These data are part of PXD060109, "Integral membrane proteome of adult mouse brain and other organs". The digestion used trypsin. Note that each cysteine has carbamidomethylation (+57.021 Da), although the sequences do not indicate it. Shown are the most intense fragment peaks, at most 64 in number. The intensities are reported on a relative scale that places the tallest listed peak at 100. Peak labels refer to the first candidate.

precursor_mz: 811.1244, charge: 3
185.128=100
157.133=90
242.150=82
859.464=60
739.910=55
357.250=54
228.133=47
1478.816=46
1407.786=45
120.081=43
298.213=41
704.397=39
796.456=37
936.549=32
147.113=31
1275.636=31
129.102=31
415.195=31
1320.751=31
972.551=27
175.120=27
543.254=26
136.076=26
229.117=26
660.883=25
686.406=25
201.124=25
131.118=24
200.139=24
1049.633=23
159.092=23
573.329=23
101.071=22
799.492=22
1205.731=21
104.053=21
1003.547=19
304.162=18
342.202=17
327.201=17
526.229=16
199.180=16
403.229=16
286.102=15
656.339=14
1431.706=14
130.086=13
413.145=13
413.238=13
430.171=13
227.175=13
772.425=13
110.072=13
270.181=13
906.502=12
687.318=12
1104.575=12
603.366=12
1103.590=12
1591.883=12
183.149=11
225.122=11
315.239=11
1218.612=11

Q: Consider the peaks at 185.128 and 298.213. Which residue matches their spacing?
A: The spacing of 113.085 matches leucine or isoleucine (L/I), whose residue mass is 113.084.

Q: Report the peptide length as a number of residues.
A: Peptide length = 22 residues.

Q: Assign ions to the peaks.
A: b2 (185.128), a2 (157.133), internal-LQ (242.150), y14(2+) (739.910), y3 (357.250), y14 (1478.816), y13 (1407.786), b3 (298.213), y13(2+) (704.397), y15(2+) (796.456), y8 (936.549), y1 (147.113), y1-18 (129.102), internal-WDI (415.195), y12 (1320.751), internal-LQWD (543.254), internal-DI (229.117), y12(2+) (660.883), y6 (686.406), internal-IS (201.124), y9 (1049.633), Imm-W (159.092), y5 (573.329), Imm-Q (101.071), y7 (799.492), y11 (1205.731), y18(2+) (1003.547), internal-DII (342.202), internal-IL-28 (199.180), y1-17 (130.086), internal-DIIA (413.238), internal-QWD (430.171), internal-IL (227.175), Imm-H (110.072), internal-GVL (270.181), y11(2+) (603.366)

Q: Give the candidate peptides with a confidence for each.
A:
1. AILQWDIIASN(+0.98)GVLHIISEPLK | 99%

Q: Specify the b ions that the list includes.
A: b2 and b3.

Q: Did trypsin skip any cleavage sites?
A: The peptide contains none.